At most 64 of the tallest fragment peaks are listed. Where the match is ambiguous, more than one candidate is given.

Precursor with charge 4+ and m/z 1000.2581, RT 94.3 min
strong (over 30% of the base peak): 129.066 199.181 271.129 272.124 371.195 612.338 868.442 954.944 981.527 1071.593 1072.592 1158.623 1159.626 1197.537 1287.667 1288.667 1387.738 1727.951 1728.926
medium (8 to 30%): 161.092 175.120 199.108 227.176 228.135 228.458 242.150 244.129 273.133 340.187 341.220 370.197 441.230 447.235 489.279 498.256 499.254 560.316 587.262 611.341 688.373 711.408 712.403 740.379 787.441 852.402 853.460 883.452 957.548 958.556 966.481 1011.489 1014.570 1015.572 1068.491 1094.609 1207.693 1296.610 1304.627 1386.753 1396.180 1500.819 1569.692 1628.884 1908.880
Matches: {"IIPTLEEGLQLPSPTATSQLPLESDAVECLNYQHYK": 0.90}
Formula: C178H281N43O59S | Monoisotopic mass: 3997.0030 Da | Intensity explained: 18% | From protein: Heterogeneous nuclear ribonucleoprotein K (HNRNPK, P61978) | Location: 104-139 | Taxon: Homo sapiens | Neutral mass: 3997.003 Da | Stretches of unproven order: P3-G8, L9-Q10, P12-Q19, P21-E23, S24-A26, C29-L30, N31-Q33, H34-K36
Annotated peaks: y16²⁺ (954.944); a2 (199.181); y9 (1197.537); y16 (1908.880); y8 (1068.491); b10 (1094.609); y10 (1296.610); y6 (852.402); b2 (227.176); b8 (853.460); y17²⁺ (1011.489); y13 (1569.692); b11 (1207.693); y3 (447.235)

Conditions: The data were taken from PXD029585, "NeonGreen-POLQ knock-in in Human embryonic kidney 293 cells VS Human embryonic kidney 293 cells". The analysed material came from Homo sapiens. Sample conditions: strain: HEK-293T; material: nuclear extract; extract: mNeonGreen-Trap immunoprecipitation. The digesting enzyme was trypsin. Spectra were acquired by HCD fragmentation; the instrument was Orbitrap Exploris 480.